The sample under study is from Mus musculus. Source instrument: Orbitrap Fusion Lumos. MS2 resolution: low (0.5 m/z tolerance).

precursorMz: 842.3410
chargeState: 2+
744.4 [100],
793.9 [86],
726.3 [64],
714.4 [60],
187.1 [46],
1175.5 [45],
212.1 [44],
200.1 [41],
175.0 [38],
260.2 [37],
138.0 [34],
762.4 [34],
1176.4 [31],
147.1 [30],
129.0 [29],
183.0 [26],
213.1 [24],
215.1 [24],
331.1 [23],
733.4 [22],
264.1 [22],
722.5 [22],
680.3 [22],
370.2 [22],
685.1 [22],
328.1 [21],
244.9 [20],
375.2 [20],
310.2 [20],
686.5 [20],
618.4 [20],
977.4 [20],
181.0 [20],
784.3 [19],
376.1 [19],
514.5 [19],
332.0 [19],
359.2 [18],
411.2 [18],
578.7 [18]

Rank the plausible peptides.
1) AQQT(+79.97)PTEDDNEDLK | 0.98

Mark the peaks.
147.1  y1
260.2  y2
375.2  y3
618.4  y5
733.4  y6
977.4  y8
1175.5  y10
200.1  b2
328.1  b3
129.0  y1-H2O
183.0  b2-NH3
310.2  b3-H2O
411.2  b4-H3PO4
1176.4  y10 isotope